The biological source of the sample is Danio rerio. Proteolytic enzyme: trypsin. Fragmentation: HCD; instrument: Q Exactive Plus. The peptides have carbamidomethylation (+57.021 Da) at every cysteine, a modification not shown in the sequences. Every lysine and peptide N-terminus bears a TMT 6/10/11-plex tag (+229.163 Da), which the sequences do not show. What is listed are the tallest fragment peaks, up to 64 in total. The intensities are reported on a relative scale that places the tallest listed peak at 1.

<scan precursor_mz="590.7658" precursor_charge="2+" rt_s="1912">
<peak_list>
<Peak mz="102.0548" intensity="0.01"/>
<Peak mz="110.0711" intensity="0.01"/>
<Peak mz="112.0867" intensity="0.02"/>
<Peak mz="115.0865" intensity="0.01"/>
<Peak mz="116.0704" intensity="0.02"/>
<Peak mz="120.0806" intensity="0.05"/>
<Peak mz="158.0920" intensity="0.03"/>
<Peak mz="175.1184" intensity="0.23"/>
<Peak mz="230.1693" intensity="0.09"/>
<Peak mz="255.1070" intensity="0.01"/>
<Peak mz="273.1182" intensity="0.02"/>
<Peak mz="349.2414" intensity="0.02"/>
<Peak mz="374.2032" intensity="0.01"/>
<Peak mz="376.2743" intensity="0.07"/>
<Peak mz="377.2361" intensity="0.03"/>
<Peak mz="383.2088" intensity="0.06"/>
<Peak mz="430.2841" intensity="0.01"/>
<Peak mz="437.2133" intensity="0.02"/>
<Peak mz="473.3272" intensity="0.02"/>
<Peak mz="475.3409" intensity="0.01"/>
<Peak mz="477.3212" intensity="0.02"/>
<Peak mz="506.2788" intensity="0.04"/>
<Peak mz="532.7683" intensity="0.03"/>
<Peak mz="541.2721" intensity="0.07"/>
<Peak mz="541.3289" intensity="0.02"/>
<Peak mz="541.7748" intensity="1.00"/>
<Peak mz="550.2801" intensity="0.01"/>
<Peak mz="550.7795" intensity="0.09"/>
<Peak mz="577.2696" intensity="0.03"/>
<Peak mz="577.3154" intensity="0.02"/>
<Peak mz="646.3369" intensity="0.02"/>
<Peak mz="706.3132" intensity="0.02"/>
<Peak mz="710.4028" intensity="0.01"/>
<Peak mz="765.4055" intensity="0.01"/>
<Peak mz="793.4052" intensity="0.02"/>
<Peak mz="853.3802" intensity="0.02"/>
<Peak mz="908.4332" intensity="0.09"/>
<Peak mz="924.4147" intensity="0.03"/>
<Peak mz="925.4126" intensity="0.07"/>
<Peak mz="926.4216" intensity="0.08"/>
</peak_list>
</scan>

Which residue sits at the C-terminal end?
R (arginine).

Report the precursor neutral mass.
It comes to 1179.517 Da, via (m/z − 1.00728) × 2.

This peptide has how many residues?
A total of 7 residues.

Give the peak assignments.
102.0548 (immonium E) | 112.0867 (immonium R-NH3) | 120.0806 (immonium F) | 158.0920 (y1-NH3) | 175.1184 (y1) | 230.1693 (intact tag) | 273.1182 (y2-NH3) | 349.2414 (a1) | 377.2361 (b1) | 437.2133 (y3) | 506.2788 (b2) | 541.7748 (precursor-H3PO4(2+)) | 577.2696 (y5-H3PO4) | 577.3154 (b3) | 646.3369 (b4-H3PO4) | 706.3132 (y6-H3PO4) | 793.4052 (b5-H3PO4) | 908.4332 (b6-H3PO4)

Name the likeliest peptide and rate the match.
FEAS[Phospho]FDR
Confidence: secure
Not ruled out: -